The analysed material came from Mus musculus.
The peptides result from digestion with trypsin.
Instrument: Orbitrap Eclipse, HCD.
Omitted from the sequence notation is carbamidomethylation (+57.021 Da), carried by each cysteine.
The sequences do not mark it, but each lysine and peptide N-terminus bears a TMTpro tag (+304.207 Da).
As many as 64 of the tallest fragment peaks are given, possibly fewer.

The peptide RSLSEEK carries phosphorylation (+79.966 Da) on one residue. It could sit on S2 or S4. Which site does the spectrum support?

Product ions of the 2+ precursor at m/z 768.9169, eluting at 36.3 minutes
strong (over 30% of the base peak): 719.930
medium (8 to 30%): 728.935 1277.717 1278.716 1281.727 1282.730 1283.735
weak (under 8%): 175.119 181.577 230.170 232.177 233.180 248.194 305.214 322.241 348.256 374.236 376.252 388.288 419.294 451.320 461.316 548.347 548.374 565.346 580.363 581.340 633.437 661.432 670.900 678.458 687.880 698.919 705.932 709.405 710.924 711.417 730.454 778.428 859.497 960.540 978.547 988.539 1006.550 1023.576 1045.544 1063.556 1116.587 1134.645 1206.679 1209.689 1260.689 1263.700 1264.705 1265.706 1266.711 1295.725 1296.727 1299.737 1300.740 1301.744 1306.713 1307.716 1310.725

The ion evidence from b2+ at 548.347 and b3+ at 661.432 matches a modified S4 and not a modification on S2. The site turns out to be S4: RSLS[Phospho]EEK.

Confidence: probable
Assignments: 451.320 is y1+, 580.363 is y2+, 709.405 is y3+, 461.316 is b1+, 548.347 is b2+, 661.432 is b3+, 778.428 is y4-H3PO4+, 978.547 is y6-H3PO4+, 730.454 is b4-H3PO4+, 859.497 is b5-H3PO4+, 988.539 is b6-H3PO4+, 633.437 is a3+, 719.930 is parent-H3PO4++, 305.214 is tag ion